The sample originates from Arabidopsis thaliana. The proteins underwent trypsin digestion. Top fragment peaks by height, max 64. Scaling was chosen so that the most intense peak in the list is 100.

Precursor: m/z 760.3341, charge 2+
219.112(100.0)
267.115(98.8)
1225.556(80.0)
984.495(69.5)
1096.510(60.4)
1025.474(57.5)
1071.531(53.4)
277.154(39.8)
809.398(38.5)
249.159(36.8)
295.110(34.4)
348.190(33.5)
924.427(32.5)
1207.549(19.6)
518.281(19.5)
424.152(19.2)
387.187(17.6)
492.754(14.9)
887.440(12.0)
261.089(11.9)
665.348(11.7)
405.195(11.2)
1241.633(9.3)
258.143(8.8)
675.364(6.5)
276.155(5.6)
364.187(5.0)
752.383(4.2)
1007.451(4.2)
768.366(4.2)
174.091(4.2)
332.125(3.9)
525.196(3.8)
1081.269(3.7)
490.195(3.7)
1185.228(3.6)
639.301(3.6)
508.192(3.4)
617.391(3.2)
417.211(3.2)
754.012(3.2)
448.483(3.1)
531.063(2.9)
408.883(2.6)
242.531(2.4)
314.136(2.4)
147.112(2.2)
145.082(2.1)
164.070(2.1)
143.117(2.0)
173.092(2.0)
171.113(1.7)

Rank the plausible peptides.
YMEATDGSFIEEK
Est. probability: 0.99

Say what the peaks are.
  147.11 y1
  276.16 y2
  405.20 y3
  518.28 y4
  665.35 y5
  752.38 y6
  809.40 y7
  924.43 y8
  1025.47 y9
  1096.51 y10
  1225.56 y11
  295.11 b2
  424.15 b3
  258.14 y2-18
  387.19 y3-18
  1007.45 y9-18
  1207.55 y11-18
  267.12 a2
  173.09 internal-AT
  261.09 internal-ME
  332.13 internal-MEA
  348.19 internal-SFI

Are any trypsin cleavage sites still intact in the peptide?
Zero.

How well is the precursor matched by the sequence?
Error -0.8 ppm vs. calculated m/z 760.3347.

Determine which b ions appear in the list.
b2 and b3.